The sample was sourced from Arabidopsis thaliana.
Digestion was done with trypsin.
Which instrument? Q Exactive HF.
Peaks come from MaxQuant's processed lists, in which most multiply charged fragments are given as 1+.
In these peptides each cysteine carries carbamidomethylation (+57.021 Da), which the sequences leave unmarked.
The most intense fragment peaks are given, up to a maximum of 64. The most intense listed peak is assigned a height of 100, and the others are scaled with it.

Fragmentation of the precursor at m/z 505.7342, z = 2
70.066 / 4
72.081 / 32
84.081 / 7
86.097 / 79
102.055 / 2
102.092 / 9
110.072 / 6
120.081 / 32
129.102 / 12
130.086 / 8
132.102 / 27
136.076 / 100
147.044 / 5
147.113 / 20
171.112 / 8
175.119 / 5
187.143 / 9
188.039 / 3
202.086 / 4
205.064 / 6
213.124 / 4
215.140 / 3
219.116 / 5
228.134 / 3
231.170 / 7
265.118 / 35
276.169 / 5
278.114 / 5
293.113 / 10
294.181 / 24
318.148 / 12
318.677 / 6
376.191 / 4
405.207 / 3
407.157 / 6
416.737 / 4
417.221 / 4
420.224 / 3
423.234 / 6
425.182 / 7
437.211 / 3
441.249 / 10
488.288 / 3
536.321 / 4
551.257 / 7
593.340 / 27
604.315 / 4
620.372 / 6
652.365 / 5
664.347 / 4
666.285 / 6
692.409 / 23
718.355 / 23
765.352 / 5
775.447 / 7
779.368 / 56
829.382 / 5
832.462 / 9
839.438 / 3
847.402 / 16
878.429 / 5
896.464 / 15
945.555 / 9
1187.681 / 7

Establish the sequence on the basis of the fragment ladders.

Precursor neutral mass is 1009.454 Da (m/z 505.7342, charge state 2+).

The y ladder begins at 19.018 (water plus a proton) and is read from the C-terminus:
y1 147.113: +128.095 = K
y2 294.181: +147.068 = F
y3 441.249: +147.068 = F
y4 604.315: +163.066 = Y
y5 718.355: +114.040 = N
y6 847.402: +129.047 = E
Between the last y ion and the whole peptide (MH+): 163.06 = Y

Stepping through the b ions from the N-terminus, beginning from a proton (1.007):
b2 293.113: +292.106 = a gap consistent with E + Y
b3 407.157: +114.044 = N

Peptide match YENYFFK; calc. mass 1009.455 Da.

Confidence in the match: 0.99
Peak labels: K-NH3 immonium (84.081), E immonium (102.055), F immonium (120.081), y1-H2O (129.102), y1-NH3 (130.086), Y immonium (136.076), y1 (147.113), a2 (265.118), y2-H2O (276.169), b2 (293.113), y2 (294.181), b3 (407.157), int(NYF) (425.182), y3 (441.249), y4 (604.315), y5 (718.355), y6-H2O (829.382), y6 (847.402)